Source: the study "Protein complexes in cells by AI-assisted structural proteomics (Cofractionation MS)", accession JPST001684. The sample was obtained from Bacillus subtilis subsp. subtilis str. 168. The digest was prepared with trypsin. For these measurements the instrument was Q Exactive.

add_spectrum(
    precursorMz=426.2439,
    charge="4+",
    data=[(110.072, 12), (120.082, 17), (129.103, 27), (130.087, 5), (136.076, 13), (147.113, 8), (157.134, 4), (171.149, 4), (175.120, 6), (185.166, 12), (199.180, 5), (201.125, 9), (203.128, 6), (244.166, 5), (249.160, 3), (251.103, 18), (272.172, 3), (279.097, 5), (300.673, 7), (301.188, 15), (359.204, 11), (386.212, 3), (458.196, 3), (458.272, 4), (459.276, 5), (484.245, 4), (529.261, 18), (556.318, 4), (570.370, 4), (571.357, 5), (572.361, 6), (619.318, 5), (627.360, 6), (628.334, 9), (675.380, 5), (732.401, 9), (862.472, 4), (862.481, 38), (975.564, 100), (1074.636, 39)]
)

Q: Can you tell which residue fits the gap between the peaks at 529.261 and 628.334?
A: Delta = 99.073; match: valine (V) (residue mass 99.068).

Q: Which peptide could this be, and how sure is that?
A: {"VKEGDVVIIRYEGPK": 0.99}

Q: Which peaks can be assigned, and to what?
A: {"975.564": "y8", "1074.636": "y9", "862.481": "y7", "129.103": "y1-H2O", "529.261": "b5", "301.188": "y3", "136.076": "imm. Y", "628.334": "b6", "147.113": "y1", "244.166": "y2", "130.087": "y1-NH3"}

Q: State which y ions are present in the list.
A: y1, y2, y3, y7, y8 and y9.

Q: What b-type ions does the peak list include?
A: b5 and b6.